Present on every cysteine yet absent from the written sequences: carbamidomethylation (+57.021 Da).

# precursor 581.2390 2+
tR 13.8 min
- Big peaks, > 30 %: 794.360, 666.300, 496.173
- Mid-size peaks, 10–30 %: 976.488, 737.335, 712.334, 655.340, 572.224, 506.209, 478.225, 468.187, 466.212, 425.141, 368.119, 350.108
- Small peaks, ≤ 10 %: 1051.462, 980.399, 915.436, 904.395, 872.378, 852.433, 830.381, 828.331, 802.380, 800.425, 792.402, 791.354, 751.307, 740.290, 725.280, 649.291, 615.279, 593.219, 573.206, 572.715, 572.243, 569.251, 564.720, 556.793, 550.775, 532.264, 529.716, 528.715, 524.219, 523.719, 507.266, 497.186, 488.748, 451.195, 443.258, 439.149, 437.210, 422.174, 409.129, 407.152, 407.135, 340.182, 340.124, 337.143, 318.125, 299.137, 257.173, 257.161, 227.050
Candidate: DDHGAPFSCR 99%
Theoretical neutral mass: 1160.4669 Da; Explained intensity: 55%; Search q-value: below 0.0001
Interpreted peaks: y7 (794.360), y5 (666.300), b5 (496.173), b3 (368.119), y8++ (466.212), b4 (425.141), y6 (737.335), b3-H2O (350.108), b4-H2O (407.135), y4 (569.251), y9++ isotope (524.219), y9++ (523.719), a3 (340.124), b7 (740.290), parent-H2O++ (572.243), y2-NH3 (318.125), y3 (422.174)

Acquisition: The sample was sourced from Homo sapiens. Sample conditions: material: esophagogastric junction tissue. The proteins had been digested by trypsin. Acquisition was done on autoflex.